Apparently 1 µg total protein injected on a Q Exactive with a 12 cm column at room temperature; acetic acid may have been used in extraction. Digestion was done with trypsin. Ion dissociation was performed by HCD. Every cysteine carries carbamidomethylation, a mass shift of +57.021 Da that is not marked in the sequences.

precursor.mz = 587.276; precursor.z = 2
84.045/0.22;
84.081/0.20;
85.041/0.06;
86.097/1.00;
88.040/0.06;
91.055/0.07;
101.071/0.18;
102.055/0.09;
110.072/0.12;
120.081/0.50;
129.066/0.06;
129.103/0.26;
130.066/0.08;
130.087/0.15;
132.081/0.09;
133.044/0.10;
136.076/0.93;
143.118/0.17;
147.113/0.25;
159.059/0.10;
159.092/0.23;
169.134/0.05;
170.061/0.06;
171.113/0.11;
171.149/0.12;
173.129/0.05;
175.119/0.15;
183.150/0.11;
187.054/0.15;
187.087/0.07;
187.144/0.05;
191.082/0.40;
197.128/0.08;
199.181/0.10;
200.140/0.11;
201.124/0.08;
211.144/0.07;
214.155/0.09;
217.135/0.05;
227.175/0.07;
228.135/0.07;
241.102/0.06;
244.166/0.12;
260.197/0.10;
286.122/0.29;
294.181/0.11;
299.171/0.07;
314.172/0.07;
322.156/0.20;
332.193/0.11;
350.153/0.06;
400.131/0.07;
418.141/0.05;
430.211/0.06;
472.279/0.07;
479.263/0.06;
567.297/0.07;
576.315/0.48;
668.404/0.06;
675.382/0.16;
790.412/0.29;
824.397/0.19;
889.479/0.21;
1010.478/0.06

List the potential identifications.
YWEQCIFK
Confidence in the match: confident

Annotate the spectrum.
86.097 (Imm-L/I); 136.076 (Imm-Y); 120.081 (Imm-F); 129.103 (y1-H2O); 147.113 (y1); 159.092 (Imm-W); 84.045 (Imm-E-H2O); 84.081 (Imm-K-NH3); 322.156 (a2); 824.397 (y6); 101.071 (Imm-Q); 130.087 (y1-NH3); 294.181 (y2); 133.044 (Imm-C(cam)); 102.055 (Imm-E); 400.131 (internal EQC-H2O); 567.297 (y4); 350.153 (b2); 1010.478 (y7); 418.141 (internal EQC)

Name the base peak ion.
Assignment for m/z 86.097: Imm-L/I, i.e. the immonium ion of leucine or isoleucine.

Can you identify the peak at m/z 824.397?
The peak at m/z 824.397 belongs to y6, i.e. the last 6 residues (EQCIFK), charge 1+.

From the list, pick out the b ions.
b2.

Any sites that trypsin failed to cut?
No site was missed.